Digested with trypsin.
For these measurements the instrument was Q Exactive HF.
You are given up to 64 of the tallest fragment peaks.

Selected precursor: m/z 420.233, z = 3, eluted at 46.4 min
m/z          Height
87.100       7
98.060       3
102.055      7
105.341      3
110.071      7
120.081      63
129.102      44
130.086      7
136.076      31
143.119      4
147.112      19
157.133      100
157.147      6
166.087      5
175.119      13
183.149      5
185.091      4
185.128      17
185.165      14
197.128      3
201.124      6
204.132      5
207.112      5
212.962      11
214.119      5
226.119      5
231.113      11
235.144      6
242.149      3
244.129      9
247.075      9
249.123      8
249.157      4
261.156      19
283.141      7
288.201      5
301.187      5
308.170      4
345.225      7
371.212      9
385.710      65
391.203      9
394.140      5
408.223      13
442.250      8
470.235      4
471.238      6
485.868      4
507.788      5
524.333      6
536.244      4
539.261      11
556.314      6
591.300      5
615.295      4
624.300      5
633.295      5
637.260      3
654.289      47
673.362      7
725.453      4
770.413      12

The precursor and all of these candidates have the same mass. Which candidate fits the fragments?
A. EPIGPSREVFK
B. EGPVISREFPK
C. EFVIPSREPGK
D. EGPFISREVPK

Candidate C, EFVIPSREPGK. Ion types: b and y; matched: 2 for A, 1 for B, 6 for C and 1 for D.

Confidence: 0.99
Peak assignments: {"a1": 102.055, "F immonium": 120.081, "y1-H2O": 129.102, "y1-NH3": 130.086, "y1": 147.112, "y2": 204.132, "a2": 249.123, "y3": 301.187, "y7^2": 385.710, "y8^2": 442.250, "PSRE internal": 470.235, "b8-NH3^2": 471.238, "y10-H2O^2": 556.314, "y7": 770.413}